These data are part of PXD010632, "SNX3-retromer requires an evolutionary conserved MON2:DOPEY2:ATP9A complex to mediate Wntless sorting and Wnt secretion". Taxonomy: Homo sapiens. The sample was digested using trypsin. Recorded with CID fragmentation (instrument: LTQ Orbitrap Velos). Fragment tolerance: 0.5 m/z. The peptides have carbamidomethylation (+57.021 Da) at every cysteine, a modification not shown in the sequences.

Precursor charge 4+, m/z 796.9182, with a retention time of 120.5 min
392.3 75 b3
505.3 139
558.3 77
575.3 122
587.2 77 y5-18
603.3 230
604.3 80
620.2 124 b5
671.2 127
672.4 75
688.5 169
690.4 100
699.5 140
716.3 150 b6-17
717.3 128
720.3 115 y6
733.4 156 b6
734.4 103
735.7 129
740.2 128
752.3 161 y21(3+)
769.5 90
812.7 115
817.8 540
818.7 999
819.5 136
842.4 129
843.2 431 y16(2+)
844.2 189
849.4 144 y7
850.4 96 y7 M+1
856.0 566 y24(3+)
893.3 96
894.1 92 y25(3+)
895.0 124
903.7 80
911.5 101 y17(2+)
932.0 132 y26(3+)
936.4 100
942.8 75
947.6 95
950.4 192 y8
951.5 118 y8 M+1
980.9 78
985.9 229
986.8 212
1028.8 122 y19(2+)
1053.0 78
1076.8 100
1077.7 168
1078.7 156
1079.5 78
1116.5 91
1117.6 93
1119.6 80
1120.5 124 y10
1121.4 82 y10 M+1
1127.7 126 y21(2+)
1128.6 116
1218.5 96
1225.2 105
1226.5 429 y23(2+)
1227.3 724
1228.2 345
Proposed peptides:
  LDYNNIPTVVFSHPPIGTVGLTEDEAIHK(+8.01) 99%
Modified residues: a heavy SILAC label on K29; Elemental formula: C138[13C]6H222N34[15N]2O45; Precursor error: +3.3 ppm; Share of listed intensity explained: 33%; Bond coverage: 12 of 28; Species: Homo sapiens